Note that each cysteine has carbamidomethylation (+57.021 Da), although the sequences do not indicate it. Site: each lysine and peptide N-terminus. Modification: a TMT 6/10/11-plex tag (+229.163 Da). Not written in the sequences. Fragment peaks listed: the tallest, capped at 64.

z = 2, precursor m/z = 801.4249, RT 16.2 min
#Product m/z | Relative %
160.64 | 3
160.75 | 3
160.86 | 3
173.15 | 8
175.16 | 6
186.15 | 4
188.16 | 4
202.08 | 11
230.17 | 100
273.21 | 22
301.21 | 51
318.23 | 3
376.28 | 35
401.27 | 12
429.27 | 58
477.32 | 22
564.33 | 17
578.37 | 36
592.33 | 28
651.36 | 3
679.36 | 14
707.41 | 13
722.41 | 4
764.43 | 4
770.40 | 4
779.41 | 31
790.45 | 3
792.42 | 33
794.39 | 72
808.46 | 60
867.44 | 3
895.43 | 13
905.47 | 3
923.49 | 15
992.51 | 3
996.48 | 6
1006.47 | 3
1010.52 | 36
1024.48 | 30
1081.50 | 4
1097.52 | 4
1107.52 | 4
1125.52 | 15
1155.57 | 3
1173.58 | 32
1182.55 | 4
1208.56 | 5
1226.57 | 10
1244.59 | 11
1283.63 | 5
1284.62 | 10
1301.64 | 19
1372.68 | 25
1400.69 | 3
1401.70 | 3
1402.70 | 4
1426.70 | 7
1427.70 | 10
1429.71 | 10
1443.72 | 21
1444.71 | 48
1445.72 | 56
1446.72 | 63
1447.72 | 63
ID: AQYSDTETTK (high, 99%)
Modifications: only the fixed ones
Formula: C63[13C]8H114N14[15N]2O25
Error: +0.1 ppm
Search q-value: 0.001
Measured neutral mass: 1600.835 Da
Residues whose order the peaks leave open: none
Explained peaks:
  376.28 y1
  477.32 y2
  578.37 y3
  707.41 y4
  808.46 y5
  923.49 y6
  1010.52 y7
  1173.58 y8
  1301.64 y9
  301.21 b1
  429.27 b2
  592.33 b3
  679.36 b4
  794.39 b5
  895.43 b6
  1024.48 b7
  1125.52 b8
  1226.57 b9
  790.45 y5-H2O
  905.47 y6-H2O
  992.51 y7-H2O
  1155.57 y8-H2O
  1283.63 y9-H2O
  1284.62 y9-NH3
  1006.47 b7-H2O
  1107.52 b8-H2O
  1208.56 b9-H2O
  273.21 a1
  401.27 a2
  564.33 a3
  651.36 a4
  867.44 a6
  996.48 a7
  1097.52 a8
  792.42 prec-H2O++
  230.17 tag ion

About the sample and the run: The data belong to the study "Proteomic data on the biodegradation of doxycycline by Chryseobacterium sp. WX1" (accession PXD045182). Biological source: Chryseobacterium sp. P567. Sample details: strain: WX1; material: cells; time: 24 h; medium: doxycycline degradation medium. enzyme=trypsin. Mass spectrometer Orbitrap Exploris 480, fragmentation HCD.